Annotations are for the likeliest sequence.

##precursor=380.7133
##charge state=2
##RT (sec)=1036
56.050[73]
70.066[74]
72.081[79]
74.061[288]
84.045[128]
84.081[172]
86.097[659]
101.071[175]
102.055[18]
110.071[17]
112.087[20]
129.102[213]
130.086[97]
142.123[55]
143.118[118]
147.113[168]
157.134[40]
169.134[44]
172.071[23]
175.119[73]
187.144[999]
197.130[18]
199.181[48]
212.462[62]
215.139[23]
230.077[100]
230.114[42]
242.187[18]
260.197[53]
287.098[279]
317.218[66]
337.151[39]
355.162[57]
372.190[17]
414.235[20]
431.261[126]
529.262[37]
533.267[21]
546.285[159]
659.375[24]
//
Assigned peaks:
* 147.113 = y_1 +K
* 260.197 = y_2 +L
* 317.218 = y_3 +G
* 431.261 = y_4 +N
* 546.285 = y_5 +D
* 659.375 = y_6 +L
* 215.139 = b_2 +TL
* 129.102 = y_1-H2O
* 130.086 = y_1-NH3
* 242.187 = y_2-H2O
* 414.235 = y_4-NH3
* 529.262 = y_5-NH3
* 197.130 = b_2-H2O
* 74.061 = a_1
* 187.144 = a_2
* 172.071 = int NG
* 230.077 = int DN
* 287.098 = int DNG
* 84.081 = imm K-NH3
* 86.097 = imm L/I
Leading candidate: TLDNGLK [99%]
Modified residues: none
Monoisotopic mass: 759.4127 Da
Bond coverage: 6 of 6
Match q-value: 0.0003
Measured neutral mass: 759.412 Da

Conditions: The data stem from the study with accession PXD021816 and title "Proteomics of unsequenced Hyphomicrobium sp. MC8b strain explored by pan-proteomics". The sample under study is from Hyphomicrobium sp. MC8b. Conditions of this sample: strain: MC8b; material: cells; medium: mineral minimal medium; time: exponential phase; genome: PRJEB40967. Digestion was done with trypsin. MS instrument: Q Exactive HF.